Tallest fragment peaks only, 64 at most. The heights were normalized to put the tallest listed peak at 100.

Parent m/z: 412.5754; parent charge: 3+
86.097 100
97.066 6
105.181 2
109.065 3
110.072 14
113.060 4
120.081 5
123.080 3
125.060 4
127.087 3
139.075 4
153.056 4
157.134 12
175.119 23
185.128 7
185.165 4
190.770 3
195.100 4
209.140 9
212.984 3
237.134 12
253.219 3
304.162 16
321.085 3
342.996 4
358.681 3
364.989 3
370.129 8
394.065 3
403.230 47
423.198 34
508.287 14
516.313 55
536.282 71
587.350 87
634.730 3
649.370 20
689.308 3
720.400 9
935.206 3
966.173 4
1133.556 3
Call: HVADLLALVER
Chance of being right: 0.99
Next best: -
Chemical formula: C55H94N16O16
Theoretical neutral mass: 1234.7034 Da
Mass error: +0.8 ppm
Explained intensity: 85%
Bond coverage: 8 of 10
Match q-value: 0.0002
Residues the ladder does not order: H1-V2, A3-D4
Fragment assignments: 175.119: y1 | 304.162: y2 | 403.230: y3 | 516.313: y4 | 587.350: y5 | 237.134: b2 | 423.198: b4 | 536.282: b5 | 649.370: b6 | 720.400: b7 | 209.140: a2 | 508.287: a5 | 157.134: internal LA-28 | 185.128: internal LA | 86.097: imm(L/I) | 110.072: imm(H)

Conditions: The sample was prepared from Pseudomonas aeruginosa BWHPSA046. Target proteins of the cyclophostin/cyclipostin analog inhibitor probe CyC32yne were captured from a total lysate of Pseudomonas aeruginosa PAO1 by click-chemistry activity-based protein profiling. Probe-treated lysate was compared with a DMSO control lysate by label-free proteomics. Conditions of this sample: strain: PAO1; material: total cell lysate; extract: streptavidin enrichment of desthiobiotin-clicked proteins. Protease for the digest: trypsin. Mass spectrometer used: Q Exactive Plus. These are deconvoluted peaks, so an ion of higher charge, the precursor included, can appear at its 1+ m/z.